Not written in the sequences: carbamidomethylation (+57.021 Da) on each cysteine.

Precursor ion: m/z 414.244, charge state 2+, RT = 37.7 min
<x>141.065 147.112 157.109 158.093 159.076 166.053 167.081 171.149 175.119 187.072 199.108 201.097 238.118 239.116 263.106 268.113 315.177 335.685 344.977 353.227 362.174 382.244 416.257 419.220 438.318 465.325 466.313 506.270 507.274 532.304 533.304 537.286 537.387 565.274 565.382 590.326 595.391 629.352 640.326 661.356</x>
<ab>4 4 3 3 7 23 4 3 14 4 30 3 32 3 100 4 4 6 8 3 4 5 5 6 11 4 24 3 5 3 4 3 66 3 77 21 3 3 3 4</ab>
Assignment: RPVIVPM(+15.99)
Estimated confidence: 95%
Mods: oxidation on M7; Formula: C37H66N10O9S; Intensity explained: 66%; Precursor neutral mass: 826.473 Da
Peak annotations:
166.05  y1+
263.11  y2+
362.17  y3+
353.23  b3+
466.31  b4+
565.38  b5+
199.11  y2-CH4SO+
438.32  a4+
537.39  a5+
382.24  precursor-CH4SO++

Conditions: Biological source: Mus musculus. The study asks how loss of the intracellular protein disulphide isomerase ERp5 (Pdia6) affects platelet ER stress and secretion, using mice with a platelet-specific ERp5 knockout (Pf4Cre+/ERp5fl/fl) and wild-type controls. Platelet lysates and thrombin-activated releasates were profiled by label-free proteomics. Digest: trypsin. Acquisition details: instrument Q Exactive HF, fragmentation HCD.